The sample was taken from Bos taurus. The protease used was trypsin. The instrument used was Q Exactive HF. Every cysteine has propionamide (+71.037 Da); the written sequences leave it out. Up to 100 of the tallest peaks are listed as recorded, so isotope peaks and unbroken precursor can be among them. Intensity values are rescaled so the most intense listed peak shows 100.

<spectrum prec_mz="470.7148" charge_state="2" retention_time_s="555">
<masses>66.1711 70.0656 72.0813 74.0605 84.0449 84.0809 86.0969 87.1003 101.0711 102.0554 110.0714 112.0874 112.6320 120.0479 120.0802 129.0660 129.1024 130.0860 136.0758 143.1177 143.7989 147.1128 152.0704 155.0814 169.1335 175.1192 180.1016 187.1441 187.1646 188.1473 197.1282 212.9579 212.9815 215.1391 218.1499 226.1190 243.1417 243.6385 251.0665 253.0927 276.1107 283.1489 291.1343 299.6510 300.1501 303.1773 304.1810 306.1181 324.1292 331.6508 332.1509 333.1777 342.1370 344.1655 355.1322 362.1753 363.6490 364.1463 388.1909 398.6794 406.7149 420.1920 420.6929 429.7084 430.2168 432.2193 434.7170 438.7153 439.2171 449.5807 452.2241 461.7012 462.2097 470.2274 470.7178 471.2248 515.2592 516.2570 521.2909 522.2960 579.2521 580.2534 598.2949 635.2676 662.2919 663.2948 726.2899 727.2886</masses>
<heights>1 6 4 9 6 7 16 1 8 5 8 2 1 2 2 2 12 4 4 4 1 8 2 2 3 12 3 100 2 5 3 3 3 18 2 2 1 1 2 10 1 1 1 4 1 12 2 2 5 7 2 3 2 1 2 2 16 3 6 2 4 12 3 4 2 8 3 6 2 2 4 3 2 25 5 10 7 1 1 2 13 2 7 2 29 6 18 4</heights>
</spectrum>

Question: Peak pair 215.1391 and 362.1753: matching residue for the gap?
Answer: Here the gap is 147.0362, a match for methionine (M) with oxidation with its residue mass of 147.0354.

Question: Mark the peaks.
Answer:
- a2, 187.14
- y5-CH4SO, 662.29
- y5, 726.29
- b2, 215.14
- immonium L/I, 86.10
- y5^2, 363.65
- y4, 579.25
- y6^2, 420.19
- y2, 303.18
- y1, 175.12
- a1, 74.06
- immonium Q, 101.07
- y3, 432.22
- y4-CH4SO, 515.26
- y5-CH4SO^2, 331.65
- y6-CH4SO^2, 388.19
- y5-CH4SO iso1, 663.29
- immonium E-H2O, 84.04
- precursor-CH4SO^2, 438.72
- immonium E, 102.06
- a2 iso1, 188.15
- precursor^2, 470.72
- y5 iso1, 727.29
- b2-H2O, 197.13
- y6^2 iso1, 420.69
- y5-CH4SO^2 iso1, 332.15
- b3, 362.18
- precursor-CH4SO^2 iso1, 439.22
- y4 iso1, 580.25
- y2 iso1, 304.18
- y5-NH3^2, 355.13
- immonium R-NH3, 112.09
- b3-H2O, 344.17
- immonium L/I iso1, 87.10

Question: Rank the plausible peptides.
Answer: TLM(+15.99)M(+15.99)EQR [very high, 99%]

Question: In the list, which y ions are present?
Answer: y1, y2, y3, y4, y5 and y6.